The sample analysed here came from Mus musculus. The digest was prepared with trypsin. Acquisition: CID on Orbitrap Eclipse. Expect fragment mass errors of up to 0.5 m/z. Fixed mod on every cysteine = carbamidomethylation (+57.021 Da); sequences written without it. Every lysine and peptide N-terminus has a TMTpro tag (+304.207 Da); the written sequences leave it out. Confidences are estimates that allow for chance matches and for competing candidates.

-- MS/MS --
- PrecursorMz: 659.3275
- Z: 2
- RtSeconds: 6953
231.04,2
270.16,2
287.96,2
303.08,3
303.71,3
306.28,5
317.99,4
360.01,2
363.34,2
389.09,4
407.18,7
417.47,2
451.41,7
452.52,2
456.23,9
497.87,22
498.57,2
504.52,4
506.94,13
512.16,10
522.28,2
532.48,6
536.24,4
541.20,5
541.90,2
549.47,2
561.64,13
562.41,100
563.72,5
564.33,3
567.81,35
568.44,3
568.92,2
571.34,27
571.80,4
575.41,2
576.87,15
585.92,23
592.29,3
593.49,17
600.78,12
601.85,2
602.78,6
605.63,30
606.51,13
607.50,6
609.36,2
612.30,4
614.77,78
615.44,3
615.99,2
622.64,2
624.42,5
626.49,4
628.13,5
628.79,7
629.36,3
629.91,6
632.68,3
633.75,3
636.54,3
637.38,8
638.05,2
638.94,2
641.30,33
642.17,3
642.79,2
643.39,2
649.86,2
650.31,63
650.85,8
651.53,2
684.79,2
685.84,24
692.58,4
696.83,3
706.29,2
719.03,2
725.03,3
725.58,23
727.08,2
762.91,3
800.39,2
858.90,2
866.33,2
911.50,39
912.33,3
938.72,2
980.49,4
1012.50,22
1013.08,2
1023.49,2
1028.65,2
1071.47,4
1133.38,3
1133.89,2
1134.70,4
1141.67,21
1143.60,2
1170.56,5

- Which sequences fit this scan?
  FCIWTESA
Confidence in the match: almost certain, 99%
Other possibilities: none

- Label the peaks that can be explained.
  306.28 = y3 | 407.18 = y4 | 593.49 = y5 | 612.30 = b2 | 650.31 = p-H2O++ | 725.58 = b3 | 911.50 = b4 | 912.33 = b4 isotope | 1012.50 = b5 | 1141.67 = b6

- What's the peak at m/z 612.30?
  The signal at m/z 612.30 is annotated b2: the first 2 residues (FC), charge 1+.

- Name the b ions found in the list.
  b2, b3, b4, b5 and b6.